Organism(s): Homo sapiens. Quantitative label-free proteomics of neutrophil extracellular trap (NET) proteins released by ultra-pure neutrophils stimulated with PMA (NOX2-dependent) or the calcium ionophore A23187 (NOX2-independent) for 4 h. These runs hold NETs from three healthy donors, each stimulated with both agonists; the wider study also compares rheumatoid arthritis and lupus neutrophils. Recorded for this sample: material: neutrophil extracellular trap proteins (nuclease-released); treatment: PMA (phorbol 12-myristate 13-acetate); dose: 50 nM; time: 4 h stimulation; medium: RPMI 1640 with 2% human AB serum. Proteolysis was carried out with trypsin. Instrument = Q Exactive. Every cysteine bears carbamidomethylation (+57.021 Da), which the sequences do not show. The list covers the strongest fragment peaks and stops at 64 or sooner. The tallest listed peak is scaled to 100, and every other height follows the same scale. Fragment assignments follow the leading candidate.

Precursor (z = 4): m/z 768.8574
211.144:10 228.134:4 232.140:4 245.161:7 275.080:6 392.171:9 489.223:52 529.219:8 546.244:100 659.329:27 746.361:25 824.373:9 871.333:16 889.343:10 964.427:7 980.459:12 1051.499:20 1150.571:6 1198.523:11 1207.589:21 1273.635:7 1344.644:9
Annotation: int(PL) (211.144) | b3 (228.134) | y2 (232.140) | int(CN) (275.080) | y3 (392.171) | y4 (489.223) | y5-NH3 (529.219) | y5 (546.244) | y6 (659.329) | y7 (746.361) | b10-H2O (871.333) | b10 (889.343) | y9 (980.459) | y10 (1051.499) | y11 (1150.571) | y12 (1207.589) | y13 (1344.644)
Peptide: GGICNGDGGTPLVCEGLAHGVASFSLGPCGR (probable, 90%)
Precursor mass error: -0.2 ppm | Backbone bonds with an ion: 13 of 30 | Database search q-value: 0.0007 | Organism: Homo sapiens | Measured neutral mass: 3071.400 Da